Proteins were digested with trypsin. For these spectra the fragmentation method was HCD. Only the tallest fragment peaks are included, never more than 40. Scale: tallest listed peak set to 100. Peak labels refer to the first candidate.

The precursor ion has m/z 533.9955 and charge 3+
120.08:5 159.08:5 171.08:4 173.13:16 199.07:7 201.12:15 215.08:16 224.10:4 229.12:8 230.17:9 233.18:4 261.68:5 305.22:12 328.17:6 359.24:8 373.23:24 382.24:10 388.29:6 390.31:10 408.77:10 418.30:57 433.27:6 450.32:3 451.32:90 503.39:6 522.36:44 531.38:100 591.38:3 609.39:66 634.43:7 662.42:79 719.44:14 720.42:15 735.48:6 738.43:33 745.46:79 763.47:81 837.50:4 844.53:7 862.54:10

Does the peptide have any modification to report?
Yes, the peptide has a TMTpro tag on the N-terminus and a TMTpro tag on K9.

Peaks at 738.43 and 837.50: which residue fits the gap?
The gap is 99.07, which matches valine (V), residue mass 99.07.

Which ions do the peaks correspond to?
451.32 (y1+ +K(tmtpro)); 522.36 (y2+ +A); 261.68 (y2++); 609.39 (y3+ +S); 738.43 (y4+ +E); 837.50 (y5+ +V); 418.30 (b1+ +(tmtpro)-L); 531.38 (b2+ +L); 662.42 (b3+ +M); 763.47 (b4+ +T); 862.54 (b5+ +V); 591.38 (y3-H2O+); 720.42 (y4-H2O+); 745.46 (b4-H2O+); 844.53 (b5-H2O+); 390.31 (a1+); 503.39 (a2+); 634.43 (a3+); 735.48 (a4+); 159.08 (internal-SA); 173.13 (internal-TV-CO); 201.12 (internal-TV); 229.12 (internal-VE); 305.22 (whole tag)

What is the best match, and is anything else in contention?
(tmtpro)-LLMTVESAK(tmtpro)
Estimated confidence: near certain

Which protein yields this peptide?
Actin-histidine N-methyltransferase (SETD3, Q86TU7), residues 127 to 135.